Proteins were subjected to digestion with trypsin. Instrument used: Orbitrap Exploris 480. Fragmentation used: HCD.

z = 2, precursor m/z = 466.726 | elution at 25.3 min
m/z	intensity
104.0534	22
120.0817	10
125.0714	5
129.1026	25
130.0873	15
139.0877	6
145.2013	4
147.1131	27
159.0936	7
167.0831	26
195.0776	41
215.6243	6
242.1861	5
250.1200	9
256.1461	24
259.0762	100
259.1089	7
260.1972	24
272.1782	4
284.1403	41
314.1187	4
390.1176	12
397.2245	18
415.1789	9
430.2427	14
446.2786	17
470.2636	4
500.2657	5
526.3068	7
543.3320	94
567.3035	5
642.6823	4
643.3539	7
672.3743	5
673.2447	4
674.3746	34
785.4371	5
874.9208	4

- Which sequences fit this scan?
  - [Glu->pyro-Glu]-EM[Oxidation]MPWLK, probability 90%

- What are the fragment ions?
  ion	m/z
immonium M	104.0534
y1-H2O	129.1026
y1-NH3	130.0873
y1	147.1131
immonium W	159.0936
b2-CH4SO	195.0776
y2-H2O	242.1861
int. PW-CO	256.1461
b2	259.0762
y2	260.1972
int. PW	284.1403
b3	390.1176
int. PWL	397.2245
int. MPW	415.1789
y3	446.2786
y4-NH3	526.3068
y4	543.3320
b5	673.2447
y5	674.3746

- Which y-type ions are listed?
  y1, y2, y3, y4 and y5.

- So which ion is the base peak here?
  The peak at m/z 259.0762 comes from b2, that is, the first 2 residues (EM), charge 1+.